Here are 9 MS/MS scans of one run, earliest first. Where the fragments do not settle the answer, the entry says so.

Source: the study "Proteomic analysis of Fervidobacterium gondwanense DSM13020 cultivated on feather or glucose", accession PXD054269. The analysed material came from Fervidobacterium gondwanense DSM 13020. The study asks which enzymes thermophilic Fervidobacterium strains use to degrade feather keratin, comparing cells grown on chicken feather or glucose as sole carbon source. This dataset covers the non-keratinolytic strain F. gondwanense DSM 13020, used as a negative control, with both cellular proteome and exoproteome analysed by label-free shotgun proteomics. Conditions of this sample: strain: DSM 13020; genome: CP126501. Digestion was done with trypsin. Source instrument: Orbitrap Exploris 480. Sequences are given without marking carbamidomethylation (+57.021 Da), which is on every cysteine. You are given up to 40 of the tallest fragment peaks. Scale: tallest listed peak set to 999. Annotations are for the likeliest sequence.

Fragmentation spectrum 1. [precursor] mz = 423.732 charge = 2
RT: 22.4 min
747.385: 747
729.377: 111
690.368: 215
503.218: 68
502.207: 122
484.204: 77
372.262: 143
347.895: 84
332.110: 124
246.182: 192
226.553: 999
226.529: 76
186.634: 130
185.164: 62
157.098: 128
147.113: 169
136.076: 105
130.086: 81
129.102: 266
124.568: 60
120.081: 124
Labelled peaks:
147.113: y1 +K
246.182: y2 +V
690.368: y6
747.385: y7 +G
157.098: b2 +VG
130.086: y1-NH3
729.377: y7-H2O
129.102: a2
332.110: internal SED
Call: VGSEDIVK
Certainty: high

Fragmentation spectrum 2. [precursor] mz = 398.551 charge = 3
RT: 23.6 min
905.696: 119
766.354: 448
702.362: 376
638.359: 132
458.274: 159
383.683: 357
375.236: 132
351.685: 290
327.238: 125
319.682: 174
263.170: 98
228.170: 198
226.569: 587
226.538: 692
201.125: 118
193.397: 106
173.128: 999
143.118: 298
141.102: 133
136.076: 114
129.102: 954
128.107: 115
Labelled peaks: no assignments
Call: no peptide assigned

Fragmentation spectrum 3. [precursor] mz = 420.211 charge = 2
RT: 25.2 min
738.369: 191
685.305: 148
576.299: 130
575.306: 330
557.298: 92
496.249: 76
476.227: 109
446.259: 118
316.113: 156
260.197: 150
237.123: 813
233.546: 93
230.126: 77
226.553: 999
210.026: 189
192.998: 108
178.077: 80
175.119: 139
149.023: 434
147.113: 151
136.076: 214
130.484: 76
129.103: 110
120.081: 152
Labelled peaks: no assignments
Call: unidentified

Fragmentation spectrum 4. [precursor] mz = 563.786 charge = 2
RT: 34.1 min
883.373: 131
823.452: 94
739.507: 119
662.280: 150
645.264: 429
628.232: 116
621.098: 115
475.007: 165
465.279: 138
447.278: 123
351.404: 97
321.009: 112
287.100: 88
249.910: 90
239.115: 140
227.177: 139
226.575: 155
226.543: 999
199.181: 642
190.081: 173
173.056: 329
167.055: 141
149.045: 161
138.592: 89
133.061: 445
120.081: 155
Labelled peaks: no assignments
Call: no reliable match

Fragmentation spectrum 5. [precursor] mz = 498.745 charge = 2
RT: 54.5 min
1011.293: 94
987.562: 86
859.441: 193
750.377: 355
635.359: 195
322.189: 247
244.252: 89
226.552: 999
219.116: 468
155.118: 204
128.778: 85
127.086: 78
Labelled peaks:
322.189: y2 +FR
635.359: y5 +AIE
750.377: y6 +D
219.116: a2
Call: M(ox)VDAIEFR
Certainty: high

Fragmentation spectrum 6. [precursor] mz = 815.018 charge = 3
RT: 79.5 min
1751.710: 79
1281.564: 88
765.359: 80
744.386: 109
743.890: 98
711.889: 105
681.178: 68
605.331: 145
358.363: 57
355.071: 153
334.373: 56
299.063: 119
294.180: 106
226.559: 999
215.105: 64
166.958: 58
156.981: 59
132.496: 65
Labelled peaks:
294.180: y2 +FK
605.331: y5 +PDV
765.359: y6 +C
1281.564: y10
215.105: b2 +VD
Call: VDEATCIGCGVCENLCPDVFK
Certainty: high

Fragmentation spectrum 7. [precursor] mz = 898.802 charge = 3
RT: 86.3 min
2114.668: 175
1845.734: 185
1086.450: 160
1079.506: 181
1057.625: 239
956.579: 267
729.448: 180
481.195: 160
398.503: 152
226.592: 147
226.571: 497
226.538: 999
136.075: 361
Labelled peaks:
729.448: y7
956.579: y10 +GGI
1057.625: y11 +T
481.195: b4
1079.506: b10
136.075: Y immonium
Call: TSYEPGTTLEPIYNATGGISSPIVVK
Certainty: low

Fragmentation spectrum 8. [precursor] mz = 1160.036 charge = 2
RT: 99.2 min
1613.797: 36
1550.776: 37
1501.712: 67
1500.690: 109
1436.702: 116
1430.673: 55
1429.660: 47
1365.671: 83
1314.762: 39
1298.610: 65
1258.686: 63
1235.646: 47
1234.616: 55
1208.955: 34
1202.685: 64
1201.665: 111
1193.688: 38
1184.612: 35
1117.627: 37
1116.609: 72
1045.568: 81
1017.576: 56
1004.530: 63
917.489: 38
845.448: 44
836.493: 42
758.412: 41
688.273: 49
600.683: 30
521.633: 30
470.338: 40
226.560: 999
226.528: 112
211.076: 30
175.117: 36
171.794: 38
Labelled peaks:
175.117: y1 +R
917.489: y8
1004.530: y9 +S
1298.610: y11 +FM(ox)
1429.660: y12 +M
1500.690: y13 +A
1613.797: y14 +I
1234.616: y11-CH4SO
1436.702: y13-CH4SO
688.273: b7-H2O
1430.673: y12+i
Call: ETSSSDVIAMFM(ox)SWGGTLVER
Certainty: high
Lower-ranked matches: ETSSSDVIAM(ox)FMSWGGTLVER (very low)

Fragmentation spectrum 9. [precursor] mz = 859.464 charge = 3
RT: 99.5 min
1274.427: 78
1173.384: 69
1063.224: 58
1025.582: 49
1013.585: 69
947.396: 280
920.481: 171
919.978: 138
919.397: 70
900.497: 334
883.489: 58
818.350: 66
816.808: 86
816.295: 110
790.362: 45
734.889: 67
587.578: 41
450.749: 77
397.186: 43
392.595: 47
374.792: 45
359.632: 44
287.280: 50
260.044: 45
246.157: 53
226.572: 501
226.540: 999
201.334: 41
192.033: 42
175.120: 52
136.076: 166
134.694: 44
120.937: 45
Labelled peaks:
175.120: y1 +R
900.497: y7
450.749: y7²⁺
1013.585: y8 +I
883.489: b9
136.076: Y immonium
Call: ILGVDTNGIFAEYAVIPETVLWR
Certainty: low